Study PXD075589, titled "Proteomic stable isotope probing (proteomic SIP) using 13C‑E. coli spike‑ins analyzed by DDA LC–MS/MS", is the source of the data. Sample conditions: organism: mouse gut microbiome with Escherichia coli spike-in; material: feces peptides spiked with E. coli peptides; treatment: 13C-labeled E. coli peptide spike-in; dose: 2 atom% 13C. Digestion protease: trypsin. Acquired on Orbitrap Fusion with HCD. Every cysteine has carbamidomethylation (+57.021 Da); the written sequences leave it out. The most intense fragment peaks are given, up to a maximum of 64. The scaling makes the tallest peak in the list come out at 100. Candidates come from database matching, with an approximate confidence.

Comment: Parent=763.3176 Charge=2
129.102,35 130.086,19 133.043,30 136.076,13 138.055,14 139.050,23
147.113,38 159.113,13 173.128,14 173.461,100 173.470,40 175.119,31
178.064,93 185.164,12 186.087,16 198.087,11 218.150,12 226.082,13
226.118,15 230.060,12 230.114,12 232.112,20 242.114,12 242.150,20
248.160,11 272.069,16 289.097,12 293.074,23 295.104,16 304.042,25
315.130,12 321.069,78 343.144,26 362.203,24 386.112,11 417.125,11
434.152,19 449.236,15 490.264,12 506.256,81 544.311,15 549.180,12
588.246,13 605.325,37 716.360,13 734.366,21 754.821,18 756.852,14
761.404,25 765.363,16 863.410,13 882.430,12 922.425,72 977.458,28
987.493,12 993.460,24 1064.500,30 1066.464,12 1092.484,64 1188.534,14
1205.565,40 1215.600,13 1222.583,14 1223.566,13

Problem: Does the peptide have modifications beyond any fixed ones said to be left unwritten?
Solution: The answer is no.

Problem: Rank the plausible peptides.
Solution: CCLDNEEVGSNTK (0.99)

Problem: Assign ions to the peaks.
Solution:
129.102 y1-H2O
130.086 y1-NH3
133.043 a1
147.113 y1
248.160 y2
293.074 a2
321.069 b2
362.203 y3
434.152 b3
449.236 y4
506.256 y5
549.180 b4
605.325 y6
716.360 y7-H2O
734.366 y7
863.410 y8
977.458 y9
1092.484 y10
1188.534 y11-NH3
1205.565 y11

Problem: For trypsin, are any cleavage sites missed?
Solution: None were missed.

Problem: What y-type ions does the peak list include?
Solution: y1, y2, y3, y4, y5, y6, y7, y8, y9, y10 and y11.

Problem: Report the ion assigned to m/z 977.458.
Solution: m/z 977.458: y9, the last 9 residues (NEEVGSNTK), charge 1+.

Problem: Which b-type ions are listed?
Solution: b2, b3 and b4.